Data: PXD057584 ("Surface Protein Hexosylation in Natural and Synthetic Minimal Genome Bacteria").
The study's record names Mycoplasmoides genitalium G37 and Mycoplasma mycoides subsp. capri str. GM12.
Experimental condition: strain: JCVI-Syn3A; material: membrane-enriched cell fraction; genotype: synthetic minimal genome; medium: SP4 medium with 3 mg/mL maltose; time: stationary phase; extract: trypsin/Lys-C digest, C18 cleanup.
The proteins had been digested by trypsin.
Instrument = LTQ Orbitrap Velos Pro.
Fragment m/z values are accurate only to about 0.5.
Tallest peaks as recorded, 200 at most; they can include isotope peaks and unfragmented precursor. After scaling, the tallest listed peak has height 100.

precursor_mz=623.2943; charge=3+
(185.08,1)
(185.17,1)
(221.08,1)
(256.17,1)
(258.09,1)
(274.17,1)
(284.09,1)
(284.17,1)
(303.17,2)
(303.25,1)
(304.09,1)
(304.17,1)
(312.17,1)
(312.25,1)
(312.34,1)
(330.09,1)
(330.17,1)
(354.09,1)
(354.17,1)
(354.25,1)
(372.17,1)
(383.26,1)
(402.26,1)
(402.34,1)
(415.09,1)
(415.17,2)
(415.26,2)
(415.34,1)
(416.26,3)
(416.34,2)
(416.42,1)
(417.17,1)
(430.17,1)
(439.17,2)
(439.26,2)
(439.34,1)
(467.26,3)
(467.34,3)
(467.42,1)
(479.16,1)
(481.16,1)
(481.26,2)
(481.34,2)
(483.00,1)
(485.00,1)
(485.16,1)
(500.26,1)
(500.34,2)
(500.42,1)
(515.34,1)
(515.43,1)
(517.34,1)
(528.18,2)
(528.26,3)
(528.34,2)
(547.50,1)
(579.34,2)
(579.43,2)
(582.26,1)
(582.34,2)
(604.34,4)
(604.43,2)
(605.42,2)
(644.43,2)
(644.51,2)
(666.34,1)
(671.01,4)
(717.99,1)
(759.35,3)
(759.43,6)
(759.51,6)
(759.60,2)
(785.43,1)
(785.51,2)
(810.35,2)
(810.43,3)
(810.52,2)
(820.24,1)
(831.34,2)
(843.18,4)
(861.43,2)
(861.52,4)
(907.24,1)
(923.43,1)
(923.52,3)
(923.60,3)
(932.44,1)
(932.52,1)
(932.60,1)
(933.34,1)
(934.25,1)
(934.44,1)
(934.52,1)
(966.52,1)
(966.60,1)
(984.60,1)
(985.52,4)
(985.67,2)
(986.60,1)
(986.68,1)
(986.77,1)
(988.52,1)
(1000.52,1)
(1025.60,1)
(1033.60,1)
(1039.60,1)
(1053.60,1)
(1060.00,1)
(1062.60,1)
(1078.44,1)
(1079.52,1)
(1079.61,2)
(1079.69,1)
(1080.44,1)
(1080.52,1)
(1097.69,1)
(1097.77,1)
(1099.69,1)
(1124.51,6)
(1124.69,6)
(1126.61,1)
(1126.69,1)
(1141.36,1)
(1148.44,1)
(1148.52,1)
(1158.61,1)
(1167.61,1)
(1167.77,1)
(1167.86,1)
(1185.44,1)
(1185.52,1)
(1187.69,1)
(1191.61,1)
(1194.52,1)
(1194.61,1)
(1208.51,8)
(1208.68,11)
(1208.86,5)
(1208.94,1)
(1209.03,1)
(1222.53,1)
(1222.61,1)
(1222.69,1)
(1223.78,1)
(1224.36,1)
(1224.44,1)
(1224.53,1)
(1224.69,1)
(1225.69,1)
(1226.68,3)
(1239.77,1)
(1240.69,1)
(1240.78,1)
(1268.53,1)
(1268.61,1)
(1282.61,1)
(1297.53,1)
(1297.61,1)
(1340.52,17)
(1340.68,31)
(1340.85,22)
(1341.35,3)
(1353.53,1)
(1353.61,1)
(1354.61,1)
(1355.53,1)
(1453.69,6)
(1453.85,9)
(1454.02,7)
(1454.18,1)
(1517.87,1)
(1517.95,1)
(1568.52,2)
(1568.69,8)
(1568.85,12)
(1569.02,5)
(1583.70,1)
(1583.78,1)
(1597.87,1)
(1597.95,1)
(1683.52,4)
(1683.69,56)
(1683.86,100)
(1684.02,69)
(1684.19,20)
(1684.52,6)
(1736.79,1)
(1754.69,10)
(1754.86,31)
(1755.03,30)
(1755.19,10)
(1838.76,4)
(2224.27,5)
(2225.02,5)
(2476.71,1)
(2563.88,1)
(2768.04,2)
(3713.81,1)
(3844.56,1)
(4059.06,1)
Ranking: {"IADDITDYSNDKDGVAR": "98%"}
Modifications: none | Formula: C77H122N22O32 | Theoretical neutral mass: 1866.8595 Da | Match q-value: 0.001 | Peptide ends: one end was not made by the enzyme | Order not shown by the fragments: T6-D7, Y8-R17
Interpreted peaks:
b5 528.26
y12(2+) 671.01
y10 1124.51
y12 1340.68
y13 1453.85
y14 1568.85
y15 1683.86
y16 1754.86